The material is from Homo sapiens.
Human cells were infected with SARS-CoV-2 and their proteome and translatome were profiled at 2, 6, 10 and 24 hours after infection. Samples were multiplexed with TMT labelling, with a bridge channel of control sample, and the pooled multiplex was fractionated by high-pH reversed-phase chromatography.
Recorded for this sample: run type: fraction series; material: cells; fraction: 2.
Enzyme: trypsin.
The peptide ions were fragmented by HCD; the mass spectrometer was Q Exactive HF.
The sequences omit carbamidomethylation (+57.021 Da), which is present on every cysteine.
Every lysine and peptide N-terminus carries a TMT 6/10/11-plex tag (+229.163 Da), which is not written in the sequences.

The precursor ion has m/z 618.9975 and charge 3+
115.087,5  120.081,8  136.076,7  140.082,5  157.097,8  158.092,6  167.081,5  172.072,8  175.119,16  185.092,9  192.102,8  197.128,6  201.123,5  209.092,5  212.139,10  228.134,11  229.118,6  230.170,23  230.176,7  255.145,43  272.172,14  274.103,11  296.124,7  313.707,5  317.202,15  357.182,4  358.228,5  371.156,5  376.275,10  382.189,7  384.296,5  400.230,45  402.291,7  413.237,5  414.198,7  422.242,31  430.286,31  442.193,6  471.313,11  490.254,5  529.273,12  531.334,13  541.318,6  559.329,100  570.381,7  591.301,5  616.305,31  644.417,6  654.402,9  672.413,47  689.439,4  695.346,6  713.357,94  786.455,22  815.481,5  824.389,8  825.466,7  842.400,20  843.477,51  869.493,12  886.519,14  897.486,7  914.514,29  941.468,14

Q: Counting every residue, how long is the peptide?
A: Peptide length = 16 residues.

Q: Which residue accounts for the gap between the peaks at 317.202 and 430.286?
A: Difference 113.084, in line with leucine or isoleucine (L/I) (residue mass 113.084).

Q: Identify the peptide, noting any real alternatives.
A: SLELNGAVEPSEGAPR 0.99

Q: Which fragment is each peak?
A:
| m/z | ion |
|---|---|
| 157.097 | int PS-CO |
| 158.092 | y1-NH3+ |
| 167.081 | int PS-H2O |
| 172.072 | int NG |
| 175.119 | y1+ |
| 185.092 | int PS |
| 201.123 | int VE-CO |
| 228.134 | int LN |
| 229.118 | int VE |
| 230.170 | whole tag |
| 255.145 | y2-NH3+ |
| 272.172 | y2+ |
| 274.103 | int SEG |
| 317.202 | b1+ |
| 357.182 | y7++ |
| 371.156 | int PSEG |
| 400.230 | y4+ |
| 402.291 | a2+ |
| 414.198 | int ELNG |
| 430.286 | b2+ |
| 442.193 | int PSEGA |
| 529.273 | y5+ |
| 531.334 | a3+ |
| 541.318 | b3-H2O+ |
| 559.329 | b3+ |
| 616.305 | y6+ |
| 644.417 | a4+ |
| 654.402 | b4-H2O+ |
| 672.413 | b4+ |
| 695.346 | y7-H2O+ |
| 713.357 | y7+ |
| 786.455 | b5+ |
| 815.481 | a6+ |
| 824.389 | y8-H2O+ |
| 825.466 | b6-H2O+ |
| 842.400 | y8+ |
| 843.477 | b6+ |
| 886.519 | a7+ |
| 897.486 | b7-NH3+ |
| 914.514 | b7+ |
| 941.468 | y9+ |

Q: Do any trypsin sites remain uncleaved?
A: No missed cleavages.

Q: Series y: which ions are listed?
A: y1, y2, y4, y5, y6, y7, y8 and y9.